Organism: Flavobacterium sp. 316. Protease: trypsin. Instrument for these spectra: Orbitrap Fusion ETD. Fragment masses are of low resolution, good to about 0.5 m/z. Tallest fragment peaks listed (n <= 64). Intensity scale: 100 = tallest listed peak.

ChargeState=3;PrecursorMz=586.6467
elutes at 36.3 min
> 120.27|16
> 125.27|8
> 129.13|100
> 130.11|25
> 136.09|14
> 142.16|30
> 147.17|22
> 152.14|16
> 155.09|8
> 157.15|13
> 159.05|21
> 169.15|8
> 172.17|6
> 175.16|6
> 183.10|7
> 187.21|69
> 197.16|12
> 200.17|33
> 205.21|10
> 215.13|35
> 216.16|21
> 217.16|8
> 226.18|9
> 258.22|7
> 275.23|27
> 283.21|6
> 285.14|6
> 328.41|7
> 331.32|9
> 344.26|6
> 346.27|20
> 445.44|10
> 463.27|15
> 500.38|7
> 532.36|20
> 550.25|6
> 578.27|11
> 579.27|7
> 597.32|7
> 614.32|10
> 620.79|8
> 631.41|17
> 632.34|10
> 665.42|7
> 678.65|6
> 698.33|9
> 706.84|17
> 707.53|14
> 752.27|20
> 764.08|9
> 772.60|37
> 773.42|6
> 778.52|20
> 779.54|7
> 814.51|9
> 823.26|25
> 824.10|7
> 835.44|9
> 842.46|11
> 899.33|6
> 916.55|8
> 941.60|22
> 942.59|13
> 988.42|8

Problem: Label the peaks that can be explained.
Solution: y1-H2O = 129.13; a2 = 187.21; y14^2 = 772.60; b2 = 215.13; y2 = 275.23; y15^2 = 823.26; y1 = 147.17; y8 = 941.60; y3 = 346.27; y5 = 532.36; y7 = 778.52; b13^2 or y13^2 = 706.84; y6 = 631.41; immonium Y = 136.09; y8+i = 942.59; b2-H2O = 197.16; y4 = 445.44; y11^2 = 620.79; y2-NH3 = 258.22; y7+i = 779.54; y12^2 = 678.65

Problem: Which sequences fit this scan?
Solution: LTMGDGNKYFVSVAKK
Confidence: confident
Other possibilities: none in contention

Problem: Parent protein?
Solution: Uncharacterized protein (NU08_0039, A0A444W4F6, Flavobacterium anhuiense), residues 159 to 174 (shared; other genes: 1).

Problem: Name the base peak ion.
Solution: m/z 129.13 represents y1-H2O, namely the last residue (K), charge 1+ after loss of water.

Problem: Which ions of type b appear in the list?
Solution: b2.